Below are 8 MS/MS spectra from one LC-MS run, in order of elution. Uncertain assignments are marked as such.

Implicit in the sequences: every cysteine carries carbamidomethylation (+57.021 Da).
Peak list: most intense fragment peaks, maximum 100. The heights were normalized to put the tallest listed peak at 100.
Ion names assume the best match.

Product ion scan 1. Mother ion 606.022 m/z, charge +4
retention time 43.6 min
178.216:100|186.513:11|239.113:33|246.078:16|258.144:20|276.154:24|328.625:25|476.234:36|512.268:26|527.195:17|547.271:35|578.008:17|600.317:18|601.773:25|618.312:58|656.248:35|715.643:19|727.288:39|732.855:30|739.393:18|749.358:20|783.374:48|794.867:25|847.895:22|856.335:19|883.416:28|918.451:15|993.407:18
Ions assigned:
618.312 → y6
783.374 → y13++
727.288 → b6
476.234 → y4
656.248 → b5
547.271 → y5
239.113 → b2
732.855 → y12++
883.416 → y15++
601.773 → precursor-NH3++++
328.625 → b5++
276.154 → y2
847.895 → y14++
749.358 → y7
258.144 → y2-H2O
856.335 → b7
993.407 → y9
527.195 → b4
Interpretation: THCQEAETK[+114.0429]TKDEMAAAEEK
Conf.: leaning
Next best: THCQEAETKTK[+114.0429]DEMAAAEEK [doubtful]
Too few site-determining ions to place the modification firmly.

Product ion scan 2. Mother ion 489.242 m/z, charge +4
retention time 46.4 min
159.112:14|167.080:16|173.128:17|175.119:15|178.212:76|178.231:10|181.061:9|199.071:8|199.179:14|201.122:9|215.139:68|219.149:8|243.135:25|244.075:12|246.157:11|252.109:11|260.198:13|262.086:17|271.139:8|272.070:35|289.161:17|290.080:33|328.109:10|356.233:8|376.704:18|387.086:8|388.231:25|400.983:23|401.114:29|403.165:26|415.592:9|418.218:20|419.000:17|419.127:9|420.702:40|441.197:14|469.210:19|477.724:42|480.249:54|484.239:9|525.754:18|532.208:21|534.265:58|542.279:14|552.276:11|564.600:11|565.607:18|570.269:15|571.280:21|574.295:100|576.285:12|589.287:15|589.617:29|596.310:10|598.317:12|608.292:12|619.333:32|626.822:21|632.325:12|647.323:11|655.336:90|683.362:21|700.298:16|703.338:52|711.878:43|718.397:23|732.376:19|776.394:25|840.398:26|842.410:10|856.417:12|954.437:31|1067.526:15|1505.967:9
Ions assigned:
574.295 → y5
655.336 → y10++
215.139 → a2
534.265 → y9++
703.338 → y6
711.878 → y11++
477.724 → y8++
420.702 → y7++
272.070 → EC-H2O internal
290.080 → EC internal
954.437 → y8
401.114 → ECE-H2O internal
840.398 → y7
403.165 → b3
388.231 → y3
243.135 → b2
776.394 → y12++
571.280 → y13+++
532.208 → b4
469.210 → y8-NH3++
525.754 → y9-NH3++
289.161 → y2
262.086 → EC-CO internal
1067.526 → y9
175.119 → y1
856.417 → y13++
252.109 → NH internal
419.127 → ECE internal
Interpretation: IECEIK[+114.0429]INHEGEVNR
Conf.: confident
Elemental formula: C80H132N26O29S
Calculated mass: 1952.9374 Da
Order not fixed by the main ion series: I1-E2, G11-E12

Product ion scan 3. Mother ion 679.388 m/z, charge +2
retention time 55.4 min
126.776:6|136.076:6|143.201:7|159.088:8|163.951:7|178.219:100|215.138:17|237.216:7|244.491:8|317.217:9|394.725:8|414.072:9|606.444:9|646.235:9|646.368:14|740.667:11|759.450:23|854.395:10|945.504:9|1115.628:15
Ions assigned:
759.450 → y7
215.138 → a2
1115.628 → y9
646.368 → y6
317.217 → y3
Interpretation: IENK[+114.0429]IESIGLK
Conf.: fairly confident
Elemental formula: C59H104N16O20
Calculated mass: 1356.7613 Da
Order not fixed by the main ion series: I1-E2, N3-K4, E6-I8, G9-K11

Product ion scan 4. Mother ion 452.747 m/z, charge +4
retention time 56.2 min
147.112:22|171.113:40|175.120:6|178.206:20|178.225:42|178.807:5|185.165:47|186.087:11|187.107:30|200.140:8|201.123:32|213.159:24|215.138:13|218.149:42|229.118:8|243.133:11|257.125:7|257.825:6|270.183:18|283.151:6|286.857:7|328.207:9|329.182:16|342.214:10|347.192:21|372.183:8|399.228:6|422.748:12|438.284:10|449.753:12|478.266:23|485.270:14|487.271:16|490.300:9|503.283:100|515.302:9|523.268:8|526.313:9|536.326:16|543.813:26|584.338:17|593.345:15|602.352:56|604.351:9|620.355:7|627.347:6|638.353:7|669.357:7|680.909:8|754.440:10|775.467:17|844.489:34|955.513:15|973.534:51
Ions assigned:
602.352 → y5
973.534 → y7
844.489 → y6
543.813 → y8++
478.266 → y7-H2O++
147.112 → y1
584.338 → y5-H2O
487.271 → y7++
955.513 → y7-H2O
485.270 → LEK[+114.0429] internal
422.748 → y6++
Interpretation: TSNKFGSLEK[+114.0429]RTPTK
Conf.: fairly confident
Elemental formula: C77H130N24O26
Calculated mass: 1806.9588 Da
Order not fixed by the main ion series: T1-S7, R11-T14

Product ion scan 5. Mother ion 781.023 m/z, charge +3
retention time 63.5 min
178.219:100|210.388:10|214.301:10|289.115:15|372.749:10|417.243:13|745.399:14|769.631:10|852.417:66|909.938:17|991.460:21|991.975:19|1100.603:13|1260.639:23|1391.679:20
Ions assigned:
852.417 → y13++
1260.639 → y9
991.460 → y15++
1391.679 → y10
909.938 → y14++
289.115 → b3
417.243 → y3
1100.603 → y8
Interpretation: SSNAYDPSQMCAEK[+114.0429]QLELR
Conf.: fairly confident
Elemental formula: C95H153N29O36S2
Calculated mass: 2340.0474 Da
Order not fixed by the main ion series: S1-N3, P7-Q9, A12-L16, E17-R19

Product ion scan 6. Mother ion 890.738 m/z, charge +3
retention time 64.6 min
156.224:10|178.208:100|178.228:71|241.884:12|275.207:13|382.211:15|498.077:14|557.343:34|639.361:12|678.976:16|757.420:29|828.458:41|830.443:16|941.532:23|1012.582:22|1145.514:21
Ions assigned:
828.458 → y7
557.343 → y4
757.420 → y6
941.532 → y8
1012.582 → y9
382.211 → b5
Interpretation: AAAPAPEEEMDECEQALAAEPK[+114.0429]AK
Conf.: fairly confident
Elemental formula: C110H176N30O43S2
Calculated mass: 2669.1949 Da
Order not fixed by the main ion series: A1-A5, P6-Q15, A19-E20, P21-K24

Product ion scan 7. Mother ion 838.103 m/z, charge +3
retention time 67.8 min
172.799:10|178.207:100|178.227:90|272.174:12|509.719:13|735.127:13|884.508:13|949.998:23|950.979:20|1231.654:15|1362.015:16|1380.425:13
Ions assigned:
949.998 → y16++
1231.654 → y10
884.508 → y7
272.174 → y2
Interpretation: GK[+114.0429]WKPPMIDNPSYQGIWKPR
Conf.: doubtful
Next best: GKWK[+114.0429]PPMIDNPSYQGIWKPR [doubtful]
Too few site-determining ions to place the modification firmly.

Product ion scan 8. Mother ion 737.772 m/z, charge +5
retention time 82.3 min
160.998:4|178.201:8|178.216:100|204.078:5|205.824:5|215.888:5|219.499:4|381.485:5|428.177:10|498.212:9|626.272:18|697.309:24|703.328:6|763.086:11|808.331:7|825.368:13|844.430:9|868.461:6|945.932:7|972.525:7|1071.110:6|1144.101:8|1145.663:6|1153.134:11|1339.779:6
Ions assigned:
697.309 → y5
626.272 → y4
825.368 → y6
428.177 → PSGGE internal
498.212 → y3
844.430 → b8
1144.101 → b19-NH3++
972.525 → b9
808.331 → y6-NH3
1071.110 → b18++
Interpretation: KTSEVDLAKPLVK[+114.0429]FIQQTYPSGGEEQAQYCR
Conf.: doubtful
Next best: KTSEVDLAK[+114.0429]PLVKFIQQTYPSGGEEQAQYCR [doubtful]
Too few site-determining ions to place the modification firmly.

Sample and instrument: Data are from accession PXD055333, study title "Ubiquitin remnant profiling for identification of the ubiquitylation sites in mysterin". organism=Homo sapiens. Sample details: strain: HEK293T; material: cells; genotype: mysterin RZ finger mutant (H4509A) overexpression; extract: K-ε-GG ubiquitin remnant peptide enrichment. Digestion was done with trypsin. Mass spectrometer Orbitrap Fusion Lumos, fragmentation HCD.